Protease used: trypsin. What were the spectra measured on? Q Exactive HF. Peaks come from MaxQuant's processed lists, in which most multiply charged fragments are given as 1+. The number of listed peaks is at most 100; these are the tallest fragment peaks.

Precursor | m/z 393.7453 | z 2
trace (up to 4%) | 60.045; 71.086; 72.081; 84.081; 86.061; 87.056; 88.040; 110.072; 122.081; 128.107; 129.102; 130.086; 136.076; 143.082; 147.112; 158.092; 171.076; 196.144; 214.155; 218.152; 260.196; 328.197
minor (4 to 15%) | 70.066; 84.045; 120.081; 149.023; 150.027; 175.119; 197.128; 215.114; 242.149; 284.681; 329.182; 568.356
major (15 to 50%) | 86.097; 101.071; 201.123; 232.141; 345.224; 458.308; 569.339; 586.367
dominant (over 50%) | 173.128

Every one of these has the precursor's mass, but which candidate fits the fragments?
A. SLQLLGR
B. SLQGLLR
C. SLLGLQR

A fits best. How many b and y ions match? 7 for A, 5 for B and 3 for C.

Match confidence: secure
Fragment ions:
  60.05 a1
  84.05 Imm-Q-NH3
  86.10 Imm-L/I
  101.07 Imm-Q
  158.09 y1-NH3
  173.13 a2
  175.12 y1
  201.12 b2
  214.16 int(LQ-CO)
  215.11 y2-NH3
  232.14 y2
  242.15 int(LQ)
  328.20 y3-NH3
  329.18 b3
  345.22 y3
  458.31 y4
  569.34 y5-NH3
  586.37 y5